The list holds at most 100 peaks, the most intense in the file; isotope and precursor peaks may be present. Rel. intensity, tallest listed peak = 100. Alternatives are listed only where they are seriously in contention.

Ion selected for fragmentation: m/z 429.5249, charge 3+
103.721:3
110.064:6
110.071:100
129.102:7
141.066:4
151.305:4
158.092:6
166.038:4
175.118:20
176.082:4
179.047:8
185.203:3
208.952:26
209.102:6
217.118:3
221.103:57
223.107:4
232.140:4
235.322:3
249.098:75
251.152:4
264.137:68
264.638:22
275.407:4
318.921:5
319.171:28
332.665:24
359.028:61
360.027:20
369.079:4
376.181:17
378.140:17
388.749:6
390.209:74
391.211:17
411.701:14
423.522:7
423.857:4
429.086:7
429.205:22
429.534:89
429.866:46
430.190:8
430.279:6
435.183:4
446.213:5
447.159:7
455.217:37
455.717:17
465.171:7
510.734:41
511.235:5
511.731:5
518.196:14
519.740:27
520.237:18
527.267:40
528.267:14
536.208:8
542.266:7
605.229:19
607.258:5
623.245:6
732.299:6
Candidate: (pyro)-QHESASHHASGR
Probability correct: 99%
PTMs: cyclisation to pyroglutamate on the N-terminus; Molecular formula: C51H75N21O19; Theoretical neutral mass: 1285.5548 Da; Matched intensity: 68%; Cleavages seen: 10 of 11; Source protein: Hornerin (HRNR, Q86YZ3); Protein positions: 869-880; Species: Homo sapiens; Order not fixed by the main ion series: Q1-H2
Peak annotations: 110.071 immonium H; 158.092 y(1)-17; 175.118 y(1); 209.102 HA internal; 221.103 a(2); 232.140 y(2); 249.098 b(2); 264.137 y(5)^2; 264.638 y(5)^2 13C; 319.171 y(3); 332.665 y(6)^2; 376.181 y(7)^2; 378.140 b(3); 390.209 y(4); 391.211 y(4) 13C; 411.701 y(8)^2; 423.522 precursor-18^3; 423.857 precursor-18^3 13C; 446.213 y(9)-18^2; 447.159 b(4)-18; 455.217 y(9)^2; 455.717 y(9)^2 13C; 465.171 b(4); 510.734 y(10)-18^2; 511.235 y(10)-18^2 13C; 518.196 b(5)-18; 519.740 y(10)^2; 520.237 y(10)^2 13C; 527.267 y(5); 528.267 y(5) 13C; 536.208 b(5); 605.229 b(6)-18; 623.245 b(6)

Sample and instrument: Organism(s): Homo sapiens. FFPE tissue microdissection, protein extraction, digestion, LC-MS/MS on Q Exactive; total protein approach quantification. Recorded for this sample: material: colorectal tissue, microdissected cells (FFPE); clinical group: cancer. MS/MS fragmentation: HCD.